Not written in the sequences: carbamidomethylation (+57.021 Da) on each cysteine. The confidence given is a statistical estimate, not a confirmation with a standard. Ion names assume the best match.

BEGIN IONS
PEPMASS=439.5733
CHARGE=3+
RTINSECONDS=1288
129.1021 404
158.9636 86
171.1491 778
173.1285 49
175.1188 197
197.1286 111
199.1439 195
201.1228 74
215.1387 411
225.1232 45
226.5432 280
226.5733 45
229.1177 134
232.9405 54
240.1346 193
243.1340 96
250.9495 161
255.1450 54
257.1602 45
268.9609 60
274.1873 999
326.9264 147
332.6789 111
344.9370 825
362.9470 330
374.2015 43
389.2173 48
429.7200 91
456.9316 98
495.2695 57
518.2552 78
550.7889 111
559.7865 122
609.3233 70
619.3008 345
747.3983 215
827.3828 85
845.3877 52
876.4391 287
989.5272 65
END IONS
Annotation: 274.19: y2, 171.15: a2, 215.14: EI-CO internal, 619.30: y5, 876.44: y7, 747.40: y6, 175.12: y1, 199.14: b2, 229.12: VE internal, 559.79: y9++, 550.79: y9-H2O++, 243.13: EI internal, 429.72: y7-H2O++, 518.26: y4, 201.12: VE-CO internal, 609.32: y10++, 989.53: y8, 495.27: y8++, 389.22: y3, 257.16: y2-NH3, 225.12: EI-H2O internal, 374.20: y6++
Peptide: VVEIEKTEDVR
How sure: near certain
Elemental formula: C56H97N15O21
Calculated monoisotopic mass: 1315.6983 Da
Precursor mass error: -0.2 ppm
Intensity explained: 59%
Bond coverage: 10 of 10
Neutral mass: 1315.698 Da
Residues the ladder does not order: none

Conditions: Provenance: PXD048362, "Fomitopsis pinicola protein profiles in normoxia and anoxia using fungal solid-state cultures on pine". Biological source: Fomitopsis pinicola. The protein sample was treated with trypsin for digestion. Analysis was carried out on Orbitrap Exploris 480.